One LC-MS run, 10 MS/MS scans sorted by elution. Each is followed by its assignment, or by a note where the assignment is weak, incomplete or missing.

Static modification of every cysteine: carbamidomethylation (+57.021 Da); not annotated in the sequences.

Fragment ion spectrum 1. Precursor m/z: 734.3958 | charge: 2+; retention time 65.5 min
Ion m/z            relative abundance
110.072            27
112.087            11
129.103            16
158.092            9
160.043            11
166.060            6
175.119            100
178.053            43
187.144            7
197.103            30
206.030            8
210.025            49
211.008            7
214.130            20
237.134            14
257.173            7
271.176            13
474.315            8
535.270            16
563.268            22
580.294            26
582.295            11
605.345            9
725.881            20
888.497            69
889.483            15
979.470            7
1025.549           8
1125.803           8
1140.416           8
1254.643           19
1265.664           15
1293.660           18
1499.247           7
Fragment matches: {"y1 +R": 175.119, "y5": 605.345, "y8 +PSV": 888.497, "y9 +H": 1025.549, "y12 +ATG": 1254.643, "b2 +GR": 214.130, "b6": 580.294, "b13": 1293.660, "y1-NH3": 158.092, "y2-NH3": 271.176, "b2-NH3": 197.103, "b6-NH3": 563.268, "a3": 257.173, "p-NH3²⁺": 725.881, "imm. H": 110.072, "imm. R-NH3": 112.087}
Shortlist:
* GRATGHPSVMSVLR 0.90

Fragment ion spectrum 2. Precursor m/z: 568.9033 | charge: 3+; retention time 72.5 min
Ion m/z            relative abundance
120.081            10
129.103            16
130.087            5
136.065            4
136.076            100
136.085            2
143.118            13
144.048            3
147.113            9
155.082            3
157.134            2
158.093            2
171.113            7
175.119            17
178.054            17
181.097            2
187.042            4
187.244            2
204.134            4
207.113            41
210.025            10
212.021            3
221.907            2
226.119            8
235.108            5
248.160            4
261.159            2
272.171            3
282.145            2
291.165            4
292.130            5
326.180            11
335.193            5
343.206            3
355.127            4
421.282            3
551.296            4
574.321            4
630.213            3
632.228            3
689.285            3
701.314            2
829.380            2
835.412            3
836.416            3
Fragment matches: no ion series assigned
Shortlist: unknown

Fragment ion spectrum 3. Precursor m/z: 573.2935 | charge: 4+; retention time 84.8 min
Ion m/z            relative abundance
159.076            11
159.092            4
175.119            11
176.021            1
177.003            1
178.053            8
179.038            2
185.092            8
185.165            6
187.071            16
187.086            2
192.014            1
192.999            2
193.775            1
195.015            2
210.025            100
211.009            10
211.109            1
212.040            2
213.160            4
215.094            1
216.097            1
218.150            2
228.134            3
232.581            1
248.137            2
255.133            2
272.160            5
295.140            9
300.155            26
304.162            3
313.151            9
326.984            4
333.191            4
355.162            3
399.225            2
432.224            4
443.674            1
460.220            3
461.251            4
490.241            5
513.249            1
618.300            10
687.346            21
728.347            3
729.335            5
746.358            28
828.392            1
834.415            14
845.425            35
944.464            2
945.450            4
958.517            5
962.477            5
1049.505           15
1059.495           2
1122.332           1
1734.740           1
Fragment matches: no ion series assigned
Shortlist: no peptide assigned

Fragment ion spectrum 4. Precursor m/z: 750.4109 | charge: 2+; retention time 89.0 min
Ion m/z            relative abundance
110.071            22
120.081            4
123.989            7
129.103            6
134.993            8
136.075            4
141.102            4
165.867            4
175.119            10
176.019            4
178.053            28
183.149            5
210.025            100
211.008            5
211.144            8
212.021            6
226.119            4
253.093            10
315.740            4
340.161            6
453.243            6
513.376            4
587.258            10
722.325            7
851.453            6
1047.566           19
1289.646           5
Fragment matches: {"y1 +R": 175.119, "y6": 851.453, "y8 +PV": 1047.566, "b2 +LP": 211.144, "b5 +AGN": 453.243, "a2": 183.149, "imm. F": 120.081}
Shortlist:
* LPAGNPVNKTWFR 0.90

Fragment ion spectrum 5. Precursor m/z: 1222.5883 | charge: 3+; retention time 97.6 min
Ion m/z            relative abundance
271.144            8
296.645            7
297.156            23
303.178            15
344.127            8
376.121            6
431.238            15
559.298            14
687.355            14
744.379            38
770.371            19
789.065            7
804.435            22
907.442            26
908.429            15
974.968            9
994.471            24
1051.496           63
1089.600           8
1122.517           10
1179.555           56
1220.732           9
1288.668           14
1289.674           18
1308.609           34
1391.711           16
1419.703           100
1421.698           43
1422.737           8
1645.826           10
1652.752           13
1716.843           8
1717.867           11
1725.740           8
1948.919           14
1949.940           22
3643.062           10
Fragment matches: no ion series assigned
Shortlist: unknown

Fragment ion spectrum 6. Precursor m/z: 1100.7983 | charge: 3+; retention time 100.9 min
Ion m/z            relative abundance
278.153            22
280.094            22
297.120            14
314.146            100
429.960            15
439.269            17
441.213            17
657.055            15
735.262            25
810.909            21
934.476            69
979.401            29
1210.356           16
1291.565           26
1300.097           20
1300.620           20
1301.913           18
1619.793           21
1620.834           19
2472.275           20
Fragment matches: no ion series assigned
Shortlist: unidentified

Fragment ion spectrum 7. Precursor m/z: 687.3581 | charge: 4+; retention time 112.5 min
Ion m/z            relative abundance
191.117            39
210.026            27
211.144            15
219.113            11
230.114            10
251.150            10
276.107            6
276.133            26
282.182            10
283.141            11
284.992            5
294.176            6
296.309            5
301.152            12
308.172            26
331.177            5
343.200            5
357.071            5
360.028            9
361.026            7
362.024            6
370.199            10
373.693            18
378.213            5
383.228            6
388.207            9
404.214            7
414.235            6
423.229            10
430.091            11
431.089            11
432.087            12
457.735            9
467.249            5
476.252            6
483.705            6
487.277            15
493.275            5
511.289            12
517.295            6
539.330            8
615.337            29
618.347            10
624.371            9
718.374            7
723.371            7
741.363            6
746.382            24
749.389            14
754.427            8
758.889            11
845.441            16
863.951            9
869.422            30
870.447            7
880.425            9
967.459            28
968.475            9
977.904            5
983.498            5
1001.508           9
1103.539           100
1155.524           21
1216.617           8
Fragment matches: no ion series assigned
Shortlist: unidentified
Part of the spectrum fits: HLHVQMVSSPLATQIPHGAGAGYAFR (4+), giving b2 251.150, b3 388.207, b4 487.277, b5 615.337, y7 741.363, b6 746.382, b7 845.441, y9 869.422, y11 1103.539, y12 1216.617

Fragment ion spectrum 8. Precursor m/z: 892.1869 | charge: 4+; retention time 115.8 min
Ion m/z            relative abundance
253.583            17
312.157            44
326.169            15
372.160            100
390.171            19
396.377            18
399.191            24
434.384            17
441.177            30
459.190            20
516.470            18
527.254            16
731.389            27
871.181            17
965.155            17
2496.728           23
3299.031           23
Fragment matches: no ion series assigned
Shortlist: not identified

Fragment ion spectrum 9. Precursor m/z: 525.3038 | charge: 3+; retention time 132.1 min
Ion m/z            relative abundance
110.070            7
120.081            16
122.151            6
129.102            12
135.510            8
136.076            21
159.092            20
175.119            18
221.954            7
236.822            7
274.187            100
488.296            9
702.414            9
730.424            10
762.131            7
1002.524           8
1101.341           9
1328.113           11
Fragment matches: {"y1 +R": 175.119, "y2 +V": 274.187, "b4": 488.296, "b6 +LE": 730.424, "imm. F": 120.081, "imm. W": 159.092}
Shortlist:
* RLFALEWIRDVR 0.90

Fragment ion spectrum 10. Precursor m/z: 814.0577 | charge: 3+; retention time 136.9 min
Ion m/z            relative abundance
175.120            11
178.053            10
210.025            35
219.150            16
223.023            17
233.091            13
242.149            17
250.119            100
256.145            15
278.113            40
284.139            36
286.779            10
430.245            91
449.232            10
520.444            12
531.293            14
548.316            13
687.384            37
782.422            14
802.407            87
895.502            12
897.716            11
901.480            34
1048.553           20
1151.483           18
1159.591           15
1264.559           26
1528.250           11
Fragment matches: {"y3 +PWK": 430.245, "y4 +T": 531.293, "y6 +GV": 687.384, "y7 +D": 802.407, "y8 +V": 901.480, "y9 +F": 1048.553, "b2 +NY": 278.113, "b9": 1151.483, "b10 +L": 1264.559, "y10-NH3": 1159.591, "a2": 250.119, "internal-LQ": 242.149, "internal-PW-CO": 256.145, "internal-PW": 284.139}
Shortlist:
* NYENEVRDMLQFVDGVTPWK 0.90

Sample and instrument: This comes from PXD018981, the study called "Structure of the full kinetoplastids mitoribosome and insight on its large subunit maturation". Organisms in this study: Leishmania tarentolae and Trypanosoma cruzi cruzi. The peptides result from digestion with trypsin. Tandem mass spectra were obtained on Q Exactive by means of HCD fragmentation.